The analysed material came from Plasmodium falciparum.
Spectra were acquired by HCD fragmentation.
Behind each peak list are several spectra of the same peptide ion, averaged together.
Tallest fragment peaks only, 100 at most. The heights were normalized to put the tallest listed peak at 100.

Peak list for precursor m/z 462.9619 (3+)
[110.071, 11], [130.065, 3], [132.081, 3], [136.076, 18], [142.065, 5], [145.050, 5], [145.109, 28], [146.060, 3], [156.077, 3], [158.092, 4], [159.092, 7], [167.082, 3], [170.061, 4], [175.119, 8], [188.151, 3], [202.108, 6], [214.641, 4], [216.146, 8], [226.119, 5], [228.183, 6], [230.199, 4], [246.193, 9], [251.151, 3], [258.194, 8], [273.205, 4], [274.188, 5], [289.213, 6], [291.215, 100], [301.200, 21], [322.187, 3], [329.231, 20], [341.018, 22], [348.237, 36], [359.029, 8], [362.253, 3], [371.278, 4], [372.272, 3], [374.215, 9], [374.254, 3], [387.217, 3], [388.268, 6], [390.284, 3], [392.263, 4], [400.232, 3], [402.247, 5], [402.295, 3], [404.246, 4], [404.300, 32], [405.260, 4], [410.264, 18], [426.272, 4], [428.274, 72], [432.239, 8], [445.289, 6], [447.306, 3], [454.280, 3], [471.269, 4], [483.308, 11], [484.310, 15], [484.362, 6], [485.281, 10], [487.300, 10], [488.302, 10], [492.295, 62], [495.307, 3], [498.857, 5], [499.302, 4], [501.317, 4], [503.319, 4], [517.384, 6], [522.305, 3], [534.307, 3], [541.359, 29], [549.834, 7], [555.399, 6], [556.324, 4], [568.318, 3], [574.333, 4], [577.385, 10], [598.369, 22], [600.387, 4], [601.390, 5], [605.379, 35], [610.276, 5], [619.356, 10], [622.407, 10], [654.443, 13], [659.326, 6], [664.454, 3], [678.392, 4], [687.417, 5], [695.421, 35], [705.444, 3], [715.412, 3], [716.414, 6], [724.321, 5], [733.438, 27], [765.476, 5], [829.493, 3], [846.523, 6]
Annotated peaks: 291.215 = y1; 428.274 = y2; 492.295 = b3; 605.379 = b4; 541.359 = y3; 145.109 = whole tag; 733.438 = b5; 329.231 = b2; 136.076 = imm Y; 410.264 = y2-H2O; 654.443 = y4; 110.071 = imm H; 577.385 = a4; 216.146 = b1; 846.523 = b6; 716.414 = b5-NH3; 765.476 = y5-NH3; 274.188 = y1-NH3; 273.205 = y1-H2O; 214.641 = y2 2+; 251.151 = int. LH; 188.151 = a1; 829.493 = b6-NH3; 705.444 = a5
Proposed peptide: (itraq4)-ALYIQLLHK(itraq4) (secure, 99%)
Mods: an iTRAQ 4-plex tag on the N-terminus and an iTRAQ 4-plex tag on K9
Formula: C61[13C]6H111N15[15N]2O14
Monoisotopic mass: 1385.8638 Da
Intensity explained: 48%
Bond coverage: 8 of 8